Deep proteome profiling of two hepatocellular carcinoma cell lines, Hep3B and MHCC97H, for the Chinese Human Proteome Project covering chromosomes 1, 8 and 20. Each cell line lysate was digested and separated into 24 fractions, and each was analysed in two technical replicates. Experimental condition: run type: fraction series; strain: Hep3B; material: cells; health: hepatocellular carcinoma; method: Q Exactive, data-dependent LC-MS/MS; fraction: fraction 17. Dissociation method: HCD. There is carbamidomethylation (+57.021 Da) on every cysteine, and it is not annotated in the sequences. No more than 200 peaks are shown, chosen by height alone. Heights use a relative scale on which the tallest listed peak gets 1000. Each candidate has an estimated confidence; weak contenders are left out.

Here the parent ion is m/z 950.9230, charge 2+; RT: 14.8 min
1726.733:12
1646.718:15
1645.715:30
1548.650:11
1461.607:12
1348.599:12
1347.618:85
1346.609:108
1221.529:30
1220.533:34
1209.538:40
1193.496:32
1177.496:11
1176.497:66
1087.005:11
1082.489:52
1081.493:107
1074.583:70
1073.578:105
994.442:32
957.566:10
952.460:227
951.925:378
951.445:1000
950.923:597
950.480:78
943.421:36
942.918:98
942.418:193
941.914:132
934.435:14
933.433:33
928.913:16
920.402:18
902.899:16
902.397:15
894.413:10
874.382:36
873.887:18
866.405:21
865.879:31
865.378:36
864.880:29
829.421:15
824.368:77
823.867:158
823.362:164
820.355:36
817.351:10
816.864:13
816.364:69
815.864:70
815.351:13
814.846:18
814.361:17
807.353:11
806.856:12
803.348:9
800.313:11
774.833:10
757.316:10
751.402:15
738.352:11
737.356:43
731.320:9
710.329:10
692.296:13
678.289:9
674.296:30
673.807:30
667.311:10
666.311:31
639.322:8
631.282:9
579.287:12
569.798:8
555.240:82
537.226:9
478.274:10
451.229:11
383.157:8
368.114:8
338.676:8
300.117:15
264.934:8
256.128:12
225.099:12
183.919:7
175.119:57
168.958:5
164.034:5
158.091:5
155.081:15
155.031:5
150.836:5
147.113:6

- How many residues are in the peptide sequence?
  The peptide has 17 residues.

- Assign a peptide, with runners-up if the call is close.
  PGTPSDHQSQEASQFER
Probability: 99%

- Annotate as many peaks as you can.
    155.081 b2
  158.091 y1-17
  175.119 y1
  256.128 b3
  300.117 internal PSD
  451.229 y3
  537.226 b6-18
  555.240 b6
  579.287 y4
  666.311 y5
  667.311 y5 isotope
  673.807 y11^2
  674.296 b7-18
  692.296 b7
  731.320 y12^2
  737.356 y6
  774.833 y13^2
  814.361 y14-18^2
  814.846 y14-17^2
  815.351 y14-17^2 isotope
  820.355 b8
  823.362 y14^2
  823.867 y14^2 isotope
  824.368 y14^2 2nd isotope
  864.880 y15-18^2
  865.378 y15-17^2
  865.879 y15-17^2 isotope
  866.405 y7
  873.887 y15^2
  874.382 y15^2 isotope
  902.397 y16^2
  902.899 y16^2 isotope
  941.914 parent-18^2
  942.418 parent-17^2
  942.918 parent-17^2 isotope
  943.421 parent-17^2 2nd isotope
  950.923 parent^2
  1081.493 y9
  1082.489 y9 isotope
  1209.538 y10
  1346.609 y11
  1347.618 y11 isotope
  1548.650 y13
  1645.715 y14
  1646.718 y14 isotope
  1726.733 b16

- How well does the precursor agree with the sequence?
  That is an error of -1.7 ppm, since the calculated m/z is 950.9246.

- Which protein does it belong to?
  GRB10-interacting GYF protein 2 (GIGYF2, Q6Y7W6), residues 380 to 396.

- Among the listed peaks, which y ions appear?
  y1, y3, y4, y5, y6, y7, y9, y10, y11, y12, y13, y14, y15 and y16.

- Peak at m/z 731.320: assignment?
  The ion observed at m/z 731.320 is y12^2. It represents the last 12 residues (DHQSQEASQFER), charge 2+.